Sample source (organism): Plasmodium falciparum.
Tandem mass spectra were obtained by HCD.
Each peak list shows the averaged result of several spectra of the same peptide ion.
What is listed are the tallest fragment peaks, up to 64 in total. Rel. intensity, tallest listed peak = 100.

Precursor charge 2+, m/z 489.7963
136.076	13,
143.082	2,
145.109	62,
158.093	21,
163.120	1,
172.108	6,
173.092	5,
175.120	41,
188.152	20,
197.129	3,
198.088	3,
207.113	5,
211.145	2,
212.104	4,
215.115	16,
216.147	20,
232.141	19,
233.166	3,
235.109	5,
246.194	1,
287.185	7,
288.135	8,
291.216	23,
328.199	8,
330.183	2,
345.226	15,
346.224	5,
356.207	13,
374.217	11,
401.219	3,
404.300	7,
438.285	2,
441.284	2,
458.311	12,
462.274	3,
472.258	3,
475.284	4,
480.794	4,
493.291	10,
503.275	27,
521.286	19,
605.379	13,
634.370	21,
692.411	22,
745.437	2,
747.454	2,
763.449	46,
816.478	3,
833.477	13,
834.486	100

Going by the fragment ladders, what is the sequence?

Precursor at m/z 489.7963 and 2+, hence neutral mass 977.578 Da.

y series read C-terminus first; origin at water plus a proton (19.018):
y1 175.120: +156.102 = R
y2 232.141: +57.021 = G
y3 345.226: +113.085 = L/I
y4 458.311: +113.085 = L/I
y5 605.379: +147.068 = F
y6 692.411: +87.032 = S
y7 763.449: +71.038 = A
End of the y ladder to MH+: 215.14 = A with the terminal +144.10

b ions read from the N-terminal end; the starting point is a proton (1.007):
b1 216.147: +215.140 = A with the terminal +144.10
b2 287.185: +71.038 = A
b3 374.217: +87.032 = S
b4 521.286: +147.069 = F
b5 634.370: +113.084 = L/I
b6 747.454: +113.084 = L/I
Taking water and the last b ion from MH+ leaves 213.12 = perhaps G + R, or N + V (order unknown)

The peptide comes out as (itraq4)-AASFLIGR, calculated mass 977.578 Da. These steps cannot tell L from I.

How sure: confident
Interpreted peaks:
175.12 y1
232.14 y2
345.23 y3
458.31 y4
605.38 y5
692.41 y6
763.45 y7
216.15 b1
287.19 b2
374.22 b3
521.29 b4
634.37 b5
747.45 b6
158.09 y1-NH3
215.12 y2-NH3
328.20 y3-NH3
441.28 y4-NH3
745.44 y7-H2O
356.21 b3-H2O
503.28 b4-H2O
188.15 a1
346.22 a3
493.29 a4
480.79 precursor-H2O++
207.11 SF-CO internal
235.11 SF internal
145.11 intact tag